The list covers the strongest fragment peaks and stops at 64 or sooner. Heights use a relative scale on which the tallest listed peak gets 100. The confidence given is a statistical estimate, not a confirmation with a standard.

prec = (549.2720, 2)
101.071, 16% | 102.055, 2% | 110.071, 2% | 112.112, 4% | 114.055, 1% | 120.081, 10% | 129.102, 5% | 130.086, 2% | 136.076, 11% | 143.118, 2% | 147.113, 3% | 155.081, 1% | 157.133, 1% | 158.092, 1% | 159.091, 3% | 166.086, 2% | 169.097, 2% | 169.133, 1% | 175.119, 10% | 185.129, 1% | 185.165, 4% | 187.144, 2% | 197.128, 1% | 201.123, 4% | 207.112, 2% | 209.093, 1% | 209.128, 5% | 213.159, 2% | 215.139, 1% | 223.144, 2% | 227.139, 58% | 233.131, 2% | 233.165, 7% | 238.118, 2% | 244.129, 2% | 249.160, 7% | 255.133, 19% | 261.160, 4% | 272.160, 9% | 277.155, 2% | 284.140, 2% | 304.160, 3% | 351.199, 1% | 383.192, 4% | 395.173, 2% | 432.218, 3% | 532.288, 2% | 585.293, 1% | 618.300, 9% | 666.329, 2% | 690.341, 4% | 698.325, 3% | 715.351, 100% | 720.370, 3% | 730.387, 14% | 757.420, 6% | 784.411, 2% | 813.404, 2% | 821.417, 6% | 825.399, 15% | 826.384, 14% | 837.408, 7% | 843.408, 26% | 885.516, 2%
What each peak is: 101.071 -> imm(Q) | 102.055 -> imm(E) | 114.055 -> a1 | 158.092 -> y1-NH3 | 159.091 -> imm(W) | 175.119 -> y1 | 227.139 -> a2 | 255.133 -> b2 | 284.140 -> int PW | 304.160 -> y2 | 383.192 -> b3 | 432.218 -> y3 | 618.300 -> y4 | 666.329 -> b5 | 698.325 -> y5-NH3 | 715.351 -> y5 | 825.399 -> y6-H2O | 826.384 -> y6-NH3 | 843.408 -> y6
Top candidate: (+26)-DIQPWQER (80%); something unlisted (20%)
Neutral mass: 1096.529 Da

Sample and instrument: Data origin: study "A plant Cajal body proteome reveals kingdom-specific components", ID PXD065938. The sample comes from Nicotiana benthamiana. Recorded for this sample: material: leaf nuclear fractions and isolated Cajal bodies; extract: fluorescence-activated sorted nuclei and particles, crosslink reversed; method: label-free, Orbitrap Exploris 480, top20 HCD; pooled peak list. For digestion, trypsin was used. Peaks come from MaxQuant's processed lists, in which most multiply charged fragments are given as 1+.